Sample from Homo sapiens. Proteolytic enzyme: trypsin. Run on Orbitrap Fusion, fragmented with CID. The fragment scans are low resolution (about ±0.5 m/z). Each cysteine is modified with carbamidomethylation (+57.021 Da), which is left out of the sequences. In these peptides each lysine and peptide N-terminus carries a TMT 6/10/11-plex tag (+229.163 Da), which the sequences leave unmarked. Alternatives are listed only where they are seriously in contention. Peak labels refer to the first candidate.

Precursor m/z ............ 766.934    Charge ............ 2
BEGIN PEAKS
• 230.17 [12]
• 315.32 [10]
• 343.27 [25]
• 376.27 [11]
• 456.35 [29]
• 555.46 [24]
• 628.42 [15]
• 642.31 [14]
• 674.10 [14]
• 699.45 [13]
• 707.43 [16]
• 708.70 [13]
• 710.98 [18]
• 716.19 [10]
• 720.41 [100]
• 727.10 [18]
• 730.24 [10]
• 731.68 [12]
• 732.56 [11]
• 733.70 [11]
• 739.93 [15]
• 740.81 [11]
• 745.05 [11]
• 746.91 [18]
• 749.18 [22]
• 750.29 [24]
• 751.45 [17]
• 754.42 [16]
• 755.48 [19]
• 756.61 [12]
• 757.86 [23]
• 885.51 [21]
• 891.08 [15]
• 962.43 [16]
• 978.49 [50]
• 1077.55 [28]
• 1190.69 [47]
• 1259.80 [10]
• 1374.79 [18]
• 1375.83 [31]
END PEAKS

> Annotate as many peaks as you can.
{"315.32": "a1", "343.27": "b1", "456.35": "b2", "555.46": "b3", "642.31": "b4", "699.45": "b5", "757.86": "p-H2O²⁺", "885.51": "b6", "978.49": "y8", "1077.55": "y9", "1190.69": "y10", "1259.80": "b9"}

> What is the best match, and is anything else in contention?
1) LLVSGWWGMVR | 99%

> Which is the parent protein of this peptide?
Delta(14)-sterol reductase TM7SF2 (TM7SF2, O76062), residues 337 to 347.